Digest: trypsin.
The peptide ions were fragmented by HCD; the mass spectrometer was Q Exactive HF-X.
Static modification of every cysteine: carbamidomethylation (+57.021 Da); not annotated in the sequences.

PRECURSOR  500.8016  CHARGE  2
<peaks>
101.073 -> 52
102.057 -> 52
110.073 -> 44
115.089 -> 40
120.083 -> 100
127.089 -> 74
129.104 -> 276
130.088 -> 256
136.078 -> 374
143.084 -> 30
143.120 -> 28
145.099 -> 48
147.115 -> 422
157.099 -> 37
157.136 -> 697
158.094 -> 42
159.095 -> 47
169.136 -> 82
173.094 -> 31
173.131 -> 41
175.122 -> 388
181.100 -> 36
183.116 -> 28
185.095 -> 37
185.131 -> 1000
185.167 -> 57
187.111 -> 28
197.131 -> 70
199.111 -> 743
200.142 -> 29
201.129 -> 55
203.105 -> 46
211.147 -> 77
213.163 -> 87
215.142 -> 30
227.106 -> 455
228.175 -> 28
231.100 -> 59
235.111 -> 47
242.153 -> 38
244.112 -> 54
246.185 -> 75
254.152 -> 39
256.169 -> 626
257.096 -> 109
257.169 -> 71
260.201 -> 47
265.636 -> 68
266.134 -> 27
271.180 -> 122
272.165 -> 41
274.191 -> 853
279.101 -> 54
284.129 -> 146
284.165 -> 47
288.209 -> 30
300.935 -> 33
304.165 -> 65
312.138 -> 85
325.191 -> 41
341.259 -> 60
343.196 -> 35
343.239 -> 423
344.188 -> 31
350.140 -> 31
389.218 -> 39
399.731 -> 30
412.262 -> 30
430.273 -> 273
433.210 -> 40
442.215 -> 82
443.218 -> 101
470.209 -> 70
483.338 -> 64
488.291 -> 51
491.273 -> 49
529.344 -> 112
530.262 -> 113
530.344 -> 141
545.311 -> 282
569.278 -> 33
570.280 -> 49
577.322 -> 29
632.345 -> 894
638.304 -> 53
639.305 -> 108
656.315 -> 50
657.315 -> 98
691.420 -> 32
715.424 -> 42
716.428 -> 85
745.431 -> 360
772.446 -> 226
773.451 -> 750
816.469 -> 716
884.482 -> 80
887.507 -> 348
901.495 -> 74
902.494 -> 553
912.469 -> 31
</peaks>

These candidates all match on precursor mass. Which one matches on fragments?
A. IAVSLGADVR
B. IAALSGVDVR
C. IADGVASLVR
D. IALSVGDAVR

The answer is IAALSGVDVR, option B. Matches (b and y ions) = 6 for A, 11 for B, 5 for C and 5 for D.

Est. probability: 0.99
What each peak is:
y1: 175.122
y2: 274.191
y3: 389.218
y4: 488.291
y5: 545.311
y6: 632.345
y7: 745.431
y8: 816.469
y9: 887.507
b2: 185.131
b3: 256.169
y1-17: 158.094
y8-18^2+: 399.731
a2: 157.136
a3: 228.175
internal AA-28: 115.089
internal GV-28: 129.104
internal AA: 143.084
internal GV: 157.099
internal ALS-18: 254.152
internal ALS: 272.165